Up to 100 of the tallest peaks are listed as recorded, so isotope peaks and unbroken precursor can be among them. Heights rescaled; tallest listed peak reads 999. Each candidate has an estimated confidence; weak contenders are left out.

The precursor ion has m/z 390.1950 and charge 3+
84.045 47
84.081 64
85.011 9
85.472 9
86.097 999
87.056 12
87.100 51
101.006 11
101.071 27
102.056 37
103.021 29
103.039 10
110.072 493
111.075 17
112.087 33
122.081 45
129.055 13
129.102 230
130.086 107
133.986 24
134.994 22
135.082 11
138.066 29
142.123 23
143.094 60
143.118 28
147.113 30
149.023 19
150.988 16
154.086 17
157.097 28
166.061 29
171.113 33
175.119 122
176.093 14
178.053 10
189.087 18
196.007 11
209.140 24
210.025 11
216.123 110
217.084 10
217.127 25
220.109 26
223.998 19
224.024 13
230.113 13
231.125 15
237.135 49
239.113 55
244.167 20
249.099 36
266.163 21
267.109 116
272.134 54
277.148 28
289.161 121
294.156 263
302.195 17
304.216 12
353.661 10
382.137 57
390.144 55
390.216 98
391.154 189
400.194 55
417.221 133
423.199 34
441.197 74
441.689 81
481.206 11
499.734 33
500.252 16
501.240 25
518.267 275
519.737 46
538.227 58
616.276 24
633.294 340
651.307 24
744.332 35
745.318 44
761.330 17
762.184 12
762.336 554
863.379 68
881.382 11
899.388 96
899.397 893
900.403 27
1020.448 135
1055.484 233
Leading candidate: LGVHEDTQNR
Confidence: 0.99
Close rivals: none in contention
Modified residues: none
Formula: C47H77N17O18
Monoisotopic mass: 1167.5632 Da
Precursor mass error: -0.1 ppm
Explained intensity: 78%
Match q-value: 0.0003
Measured neutral mass: 1167.563 Da
Order not fixed by the main ion series: none
Labelled peaks: imm. E-H2O (84.045), imm. L/I (86.097), imm. N (87.056), imm. L/I isotope (87.100), imm. Q (101.071), imm. E (102.056), imm. H (110.072), imm. H isotope (111.075), imm. R-NH3 (112.087), int(GV-CO) (129.102), a2 (143.118), int(GV) (157.097), b2 (171.113), y1 (175.119), int(DT-CO) (189.087), int(VH-CO) (209.140), int(DT) (217.084), int(TQ) (230.113), int(VH) (237.135), int(HE-CO) (239.113), int(HE-H2O) (249.099), int(HE) (267.109), y2-NH3 (272.134), y2 (289.161), int(GVH) (294.156), int(HED) (382.137), y3-NH3 (400.194), y3 (417.221), int(GVHE) (423.199), y7-H2O++ (441.197), y7-NH3++ (441.689), int(VHED) (481.206), y8++ (499.734), y4-H2O (500.252), y4-NH3 (501.240), y4 (518.267), y9-NH3++ (519.737), y5 (633.294), b6 (651.307), y6-H2O (744.332), y6 (762.336), b8-NH3 (863.379), y7-H2O (881.382), y7 (899.397), y7 isotope (900.403), y9 (1055.484)

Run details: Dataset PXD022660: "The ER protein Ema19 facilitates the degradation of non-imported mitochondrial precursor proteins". Species in the dataset: Chlamydomonas reinhardtii and Saccharomyces cerevisiae. Yeast grown in full glucose medium, glass-bead lysis, GFP-Trap pull-down, on-bead trypsin digest, C18 stage tips; 30 cm C18 column, 90 min gradient, Q Exactive HF, data-dependent top15 HCD. Recorded for this sample: material: cell lysate; medium: full medium with 2% glucose; extract: GFP-Trap co-immunoprecipitation, on-bead tryptic digest. The digesting enzyme was trypsin. Instrument | Q Exactive HF. Where isotope peaks gave a fragment's charge, it was converted to its singly charged m/z.